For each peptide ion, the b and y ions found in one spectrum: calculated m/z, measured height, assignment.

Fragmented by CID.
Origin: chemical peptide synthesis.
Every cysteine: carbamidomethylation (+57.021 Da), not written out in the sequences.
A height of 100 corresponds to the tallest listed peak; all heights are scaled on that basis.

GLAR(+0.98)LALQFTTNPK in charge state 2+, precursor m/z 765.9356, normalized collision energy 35
242.150 5 b3
244.166 43 y2
358.208 36 y3
399.235 6 b4
418.219 1 y7(2+)
459.256 32 y4
474.761 2 y8(2+)
486.287 2 b9(2+)
512.319 11 b5
536.811 77 b10(2+)
560.304 33 y5
566.822 3 y10(2+)
583.356 12 b6
645.364 11 y11(2+)
680.883 13 y12(2+)
692.883 7 b13(2+)
696.440 15 b7
707.372 49 y6
737.425 3 y13(2+)
824.499 22 b8
835.431 41 y7
948.515 39 y8
971.567 22 b9
1019.552 57 y9
1072.615 24 b10
1132.636 33 y10
1173.663 31 b11
1287.706 100 b12
1289.721 10 y11
1360.758 1 y12
1384.758 5 b13

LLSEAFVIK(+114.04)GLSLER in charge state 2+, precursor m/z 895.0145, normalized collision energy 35
304.162 3 y2
314.207 1 b3
417.246 17 y3
443.250 2 b4
504.278 40 y4
514.287 4 b5
515.306 2 y8(2+)
558.327 2 b9(2+)
586.837 1 b10(2+)
617.362 10 y5
638.375 3 y10(2+)
643.379 9 b11(2+)
661.356 6 b6
673.893 4 y11(2+)
674.383 100 y6
738.414 3 y12(2+)
743.437 5 b13(2+)
760.424 19 b7
781.930 24 y13(2+)
838.473 14 y14(2+)
873.508 17 b8
916.521 59 y7
1029.605 62 y8
1115.646 29 b9
1128.674 39 y9
1172.667 4 b10
1275.742 24 y10
1285.751 16 b11
1346.779 9 y11
1372.783 8 b12
1475.822 1 y12
1485.868 4 b13
1562.854 2 y13
1614.910 7 b14

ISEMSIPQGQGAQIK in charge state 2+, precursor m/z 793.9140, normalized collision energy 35
330.166 1 b3
461.206 1 b4
463.756 1 y9(2+)
516.314 3 y5
548.238 3 b5
629.335 1 y12(2+)
644.373 3 y6
661.323 14 b6
693.856 2 y13(2+)
701.394 4 y7
886.434 1 b8
926.505 100 y9
1039.589 5 y10
1071.514 2 b10
1126.621 5 y11
1327.631 1 b13
1440.715 2 b14

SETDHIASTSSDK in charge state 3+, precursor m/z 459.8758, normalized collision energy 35
217.082 17 b2
218.606 1 y4(2+)
342.153 3 b6(2+)
349.172 1 y3
377.672 5 b7(2+)
404.706 2 y8(2+)
421.188 1 b8(2+)
433.157 1 b4
436.204 6 y4
473.235 2 y9(2+)
530.749 3 y10(2+)
537.251 2 y5
570.215 2 b5
581.273 100 y11(2+)
616.257 1 b12(2+)
624.284 10 y6
645.794 2 y12(2+)
695.321 6 y7

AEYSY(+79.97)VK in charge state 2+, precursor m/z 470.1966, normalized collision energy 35
201.087 30 b2
246.181 2 y2
364.150 7 b3
370.157 8 y5(2+)
434.678 2 y6(2+)
451.182 2 b4
489.211 5 y3
576.243 20 y4
739.306 100 y5
793.280 1 b6

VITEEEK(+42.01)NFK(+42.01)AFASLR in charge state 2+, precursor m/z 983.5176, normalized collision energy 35
288.203 8 y2
375.235 36 y3
443.250 6 b4
446.272 49 y4
491.279 1 y8(2+)
493.245 3 b8(2+)
548.301 2 y9(2+)
572.293 10 b5
593.341 78 y5
633.354 6 y10(2+)
651.832 11 b10(2+)
664.378 100 y6
687.351 5 b11(2+)
697.875 4 y11(2+)
701.335 9 b6
762.396 24 y12(2+)
796.404 10 b13(2+)
826.918 21 y13(2+)
834.483 58 y7
839.920 11 b14(2+)
871.441 27 b7
877.441 37 y14(2+)
896.462 2 b15(2+)
933.983 11 y15(2+)
1095.595 63 y9
1132.552 39 b9
1265.700 26 y10
1302.658 55 b10
1373.695 85 b11
1394.743 21 y11
1520.763 56 b12
1523.785 11 y12
1591.800 41 b13
1652.828 3 y13
1678.832 13 b14
1791.916 9 b15

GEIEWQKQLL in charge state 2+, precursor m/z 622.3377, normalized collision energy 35
245.186 6 y2
300.155 2 b3
315.203 1 y5(2+)
373.245 1 y3
429.198 5 b4
500.248 18 b8(2+)
501.340 11 y4
529.306 4 y8(2+)
556.790 100 b9(2+)
615.277 1 b5
629.398 1 y5
743.336 7 b6
815.477 7 y6
871.431 4 b7
944.520 3 y7
999.489 21 b8
1112.573 4 b9

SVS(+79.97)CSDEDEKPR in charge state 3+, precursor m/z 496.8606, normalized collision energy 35
187.108 10 b2
200.637 3 y3(2+)
265.158 4 y4(2+)
272.172 3 y2
322.672 1 y5(2+)
354.106 2 b3
387.193 7 y6(2+)
400.267 2 y3
444.707 2 y7(2+)
488.223 13 y8(2+)
529.309 1 y4
568.238 15 y9(2+)
644.336 1 y5
651.737 100 y10(2+)
716.196 1 b6

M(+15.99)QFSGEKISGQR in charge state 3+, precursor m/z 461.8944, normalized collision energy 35
175.119 4 y1
224.119 2 y4(2+)
276.101 12 b2
280.661 5 y5(2+)
303.178 2 y2
344.709 6 y6(2+)
360.199 11 y3
409.230 4 y7(2+)
412.684 5 b7(2+)
423.170 8 b3
437.741 20 y8(2+)
447.231 42 y4
469.226 1 b8(2+)
481.257 36 y9(2+)
510.202 2 b4
512.742 1 b9(2+)
554.791 100 y10(2+)
560.315 12 y5
567.223 1 b5
605.282 4 b11(2+)
618.820 14 y11(2+)
688.410 1 y6
696.266 6 b6
824.361 4 b7

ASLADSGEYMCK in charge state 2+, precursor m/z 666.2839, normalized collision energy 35
272.160 11 b3
307.143 19 y2
343.198 17 b4
394.159 2 y6(2+)
438.184 24 y3
458.225 17 b5
495.189 2 y8(2+)
530.707 3 y9(2+)
545.257 13 b6
587.249 46 y10(2+)
601.247 36 y4
602.278 16 b7
630.765 9 y11(2+)
730.290 13 y5
731.321 18 b8
787.311 49 y6
874.343 60 y7
894.384 13 b9
989.370 100 y8
1025.424 14 b10
1060.407 57 y9
1173.491 6 y10
1185.455 13 b11

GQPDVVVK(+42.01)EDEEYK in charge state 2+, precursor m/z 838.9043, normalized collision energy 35
310.176 2 y2
439.219 1 y3
497.235 4 b5
568.261 2 y4
596.304 5 b6
683.288 3 y5
695.372 6 b7
746.364 100 y12(2+)
812.331 7 y6
865.478 4 b8
982.436 14 y7
994.520 2 b9
1081.505 14 y8
1109.547 1 b10
1180.573 13 y9
1238.590 2 b11
1279.642 2 y10
1367.633 2 b12
1491.721 10 y12
1530.696 3 b13